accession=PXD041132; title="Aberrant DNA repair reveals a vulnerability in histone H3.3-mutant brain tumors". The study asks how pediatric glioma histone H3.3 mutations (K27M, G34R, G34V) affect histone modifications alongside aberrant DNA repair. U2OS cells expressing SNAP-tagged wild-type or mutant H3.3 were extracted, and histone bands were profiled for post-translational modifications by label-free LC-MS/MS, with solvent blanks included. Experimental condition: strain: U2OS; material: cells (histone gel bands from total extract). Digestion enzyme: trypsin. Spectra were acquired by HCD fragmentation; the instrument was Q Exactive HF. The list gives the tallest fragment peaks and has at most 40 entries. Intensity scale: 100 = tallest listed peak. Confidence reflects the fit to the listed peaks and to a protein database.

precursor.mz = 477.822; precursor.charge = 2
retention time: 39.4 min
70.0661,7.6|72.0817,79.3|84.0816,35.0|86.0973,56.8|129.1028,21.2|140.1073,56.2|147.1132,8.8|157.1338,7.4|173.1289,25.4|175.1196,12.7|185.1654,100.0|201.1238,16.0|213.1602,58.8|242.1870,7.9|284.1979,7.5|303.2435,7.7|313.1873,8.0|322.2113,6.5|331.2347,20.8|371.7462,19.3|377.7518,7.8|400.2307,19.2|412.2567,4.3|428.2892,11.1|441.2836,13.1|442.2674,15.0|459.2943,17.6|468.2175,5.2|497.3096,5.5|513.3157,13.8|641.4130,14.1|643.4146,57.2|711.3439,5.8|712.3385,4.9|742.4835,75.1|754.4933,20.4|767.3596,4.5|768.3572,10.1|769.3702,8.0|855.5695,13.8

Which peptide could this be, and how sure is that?
VLVK(+56.03)QK(+56.03)K [90%]

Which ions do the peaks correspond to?
185.1654: a2; 72.0817: immonium V; 742.4835: y5; 213.1602: b2; 643.4146: y4; 86.0973: immonium L/I; 84.0816: immonium K-NH3; 129.1028: y1-H2O; 331.2347: y2; 371.7462: y5++; 459.2943: y3; 442.2674: y3-NH3; 855.5695: y6; 441.2836: y3-H2O; 428.2892: y6++; 147.1132: y1; 313.1873: internal-K(+56.03)Q; 284.1979: internal-VK(+56.03); 322.2113: y4++; 497.3096: internal-K(+56.03)QK(+56.03); 412.2567: internal-VK(+56.03)Q

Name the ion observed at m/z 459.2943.
m/z 459.2943 corresponds to y3, i.e. the last 3 residues (QKK), charge 1+.